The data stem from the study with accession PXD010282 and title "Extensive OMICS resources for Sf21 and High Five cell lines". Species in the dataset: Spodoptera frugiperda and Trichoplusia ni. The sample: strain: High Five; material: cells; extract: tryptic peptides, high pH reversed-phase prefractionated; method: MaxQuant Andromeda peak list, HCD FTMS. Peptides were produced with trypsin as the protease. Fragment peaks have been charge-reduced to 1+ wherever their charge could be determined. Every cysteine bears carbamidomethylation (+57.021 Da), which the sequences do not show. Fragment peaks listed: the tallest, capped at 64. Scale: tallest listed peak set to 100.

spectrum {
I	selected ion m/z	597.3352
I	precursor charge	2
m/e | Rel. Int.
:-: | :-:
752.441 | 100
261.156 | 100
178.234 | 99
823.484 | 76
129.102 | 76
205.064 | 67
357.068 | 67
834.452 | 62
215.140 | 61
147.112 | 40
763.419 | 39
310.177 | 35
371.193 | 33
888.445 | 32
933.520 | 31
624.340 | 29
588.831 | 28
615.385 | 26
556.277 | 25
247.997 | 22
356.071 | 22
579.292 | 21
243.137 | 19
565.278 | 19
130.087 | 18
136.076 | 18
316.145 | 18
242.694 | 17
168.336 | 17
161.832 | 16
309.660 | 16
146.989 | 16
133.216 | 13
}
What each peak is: y1 +K = 147.112, y2 +N = 261.156, y6 = 615.385, y7 +H = 752.441, y8 +A = 823.484, b2 +EL = 243.137, b3 +Q = 371.193, b5 +AH = 579.292, b7 +AI = 763.419, b8 +A = 834.452, b9 +V = 933.520, y1-18 = 129.102, y1-17 = 130.087, a2 = 215.140, parent-17^2 = 588.831
Best hit: ELQAHAIAVNK (99%)
PTMs: none
Elemental formula: C52H88N16O16
Monoisotopic mass: 1192.6564 Da
Mass error: -0.5 ppm
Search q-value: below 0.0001
Taxon: Trichoplusia ni
Measured neutral mass: 1192.656 Da
Order not fixed by the main ion series: E1-L2, A6-I7